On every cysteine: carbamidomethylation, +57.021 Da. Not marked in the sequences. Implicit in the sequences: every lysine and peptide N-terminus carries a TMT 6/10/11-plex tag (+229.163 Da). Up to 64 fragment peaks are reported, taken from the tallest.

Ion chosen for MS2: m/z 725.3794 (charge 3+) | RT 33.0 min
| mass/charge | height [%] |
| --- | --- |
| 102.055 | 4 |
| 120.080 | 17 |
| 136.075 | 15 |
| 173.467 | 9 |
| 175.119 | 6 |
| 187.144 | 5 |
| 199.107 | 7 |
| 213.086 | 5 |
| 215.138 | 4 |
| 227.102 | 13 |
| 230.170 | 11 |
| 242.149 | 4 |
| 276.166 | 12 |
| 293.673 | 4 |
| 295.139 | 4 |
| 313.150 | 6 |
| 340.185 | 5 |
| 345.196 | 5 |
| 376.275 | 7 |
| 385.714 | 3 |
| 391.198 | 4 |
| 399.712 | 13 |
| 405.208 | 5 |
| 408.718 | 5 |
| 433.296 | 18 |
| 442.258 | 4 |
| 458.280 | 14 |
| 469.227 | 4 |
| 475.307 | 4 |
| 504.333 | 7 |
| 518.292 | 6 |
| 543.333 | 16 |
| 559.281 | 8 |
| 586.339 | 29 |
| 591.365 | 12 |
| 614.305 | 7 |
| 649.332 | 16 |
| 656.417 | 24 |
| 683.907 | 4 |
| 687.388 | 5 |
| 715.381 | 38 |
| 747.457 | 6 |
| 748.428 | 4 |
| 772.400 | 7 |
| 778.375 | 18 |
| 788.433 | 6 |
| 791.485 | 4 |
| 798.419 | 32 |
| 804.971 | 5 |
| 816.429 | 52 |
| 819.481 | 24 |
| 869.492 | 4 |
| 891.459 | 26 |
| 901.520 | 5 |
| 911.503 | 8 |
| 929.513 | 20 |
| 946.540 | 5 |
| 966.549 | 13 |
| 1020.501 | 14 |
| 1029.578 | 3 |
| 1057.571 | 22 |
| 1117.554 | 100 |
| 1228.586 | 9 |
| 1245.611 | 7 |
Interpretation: DLQETLQPELEMIETR
Estimated probability: 99%
PTMs: only the fixed ones
Molecular formula: C90[13C]4H157N22[15N]O33S
Calculated monoisotopic mass: 2173.1139 Da
Explained intensity: 68%
Backbone bonds with an ion: 15 of 15
Species: Chaetomium thermophilum
Precursor neutral mass: 2173.116 Da
Stretches of unproven order: none
Ions assigned:
- 1117.554: y9
- 816.429: b5
- 715.381: b4
- 798.419: b5-18
- 586.339: b3
- 891.459: y7
- 1057.571: b7
- 929.513: b6
- 778.375: y6
- 649.332: y5
- 458.280: b2
- 1020.501: y8
- 227.102: int(PE)
- 276.166: y2
- 230.170: whole tag
- 1228.586: y10-17
- 911.503: b6-18
- 559.281: y9(2+)
- 199.107: int(PE-28)
- 614.305: y10-18(2+)
- 1245.611: y10
- 788.433: a5
- 518.292: y4
- 175.119: y1
- 340.185: int(PEL)
- 345.196: b1
- 901.520: a6
- 687.388: a4
- 187.144: int(TL-28)
- 405.208: y3
- 469.227: int(PELE)
- 215.138: int(TL)
- 242.149: int(LQ)
- 102.055: imm(E)
- 1029.578: a7
Another precursor seems to contribute: AIEIYFPSQYVDQTELEKFDGVSAGK (5+, m/z 725.19): y1 376.275, y2 433.296, y3 504.333, b3 543.333, y4 591.365, b4 656.417, y6 747.457, b5 819.481, b6 966.549

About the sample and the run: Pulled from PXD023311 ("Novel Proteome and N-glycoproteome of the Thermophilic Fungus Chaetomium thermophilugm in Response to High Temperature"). The sample comes from Thermochaetoides thermophila. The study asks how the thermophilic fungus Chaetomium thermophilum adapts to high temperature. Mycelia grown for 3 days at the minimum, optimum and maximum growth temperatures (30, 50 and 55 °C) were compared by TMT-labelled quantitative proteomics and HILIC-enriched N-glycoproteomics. Experimental condition: strain: CGMCC 3.17990; material: mycelium; medium: CCM medium; time: 3 days growth; temperature: 30, 50 and 55 °C mixed in one TMT set; fraction: 4. The digesting enzyme was trypsin. Acquired on Q Exactive Plus with HCD.